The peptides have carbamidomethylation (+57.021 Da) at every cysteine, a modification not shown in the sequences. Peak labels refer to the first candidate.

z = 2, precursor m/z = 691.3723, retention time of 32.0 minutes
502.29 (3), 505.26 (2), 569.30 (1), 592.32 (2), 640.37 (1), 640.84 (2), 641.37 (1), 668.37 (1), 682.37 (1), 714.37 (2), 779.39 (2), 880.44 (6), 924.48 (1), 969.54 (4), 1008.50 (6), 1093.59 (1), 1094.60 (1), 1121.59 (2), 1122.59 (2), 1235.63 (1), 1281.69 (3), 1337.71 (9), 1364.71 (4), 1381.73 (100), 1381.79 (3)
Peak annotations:
502.29	y4
714.37	y6 +PD
969.54	y8 +RV
592.32	y10^2 +VD
640.84	y11^2 +P
569.30	b5
668.37	b6 +V
880.44	b8 +PD
1008.50	b9 +Q
1121.59	b10 +L
1235.63	b11 +N
640.37	a6
1093.59	a10
682.37	precursor-H2O^2
1381.73	precursor
1094.60	a10 13C
1122.59	b10 13C
Possible sequences:
- TPVDRVPDQLNK 0.99
PTMs: none
Chemical formula: C59H100N18O20
Matched intensity: 85%
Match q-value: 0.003
Cleavage: one end was not made by the enzyme
Residues whose order the peaks leave open: V3-D4, P7-D8

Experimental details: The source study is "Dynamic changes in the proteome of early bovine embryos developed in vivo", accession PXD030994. The sample was taken from Bos taurus. Conditions of this sample: strain: Holstein (donor dams); material: pooled embryos; setting: developed in vivo; time: blastocyst. The protease here was trypsin. Data were collected on timsTOF Pro.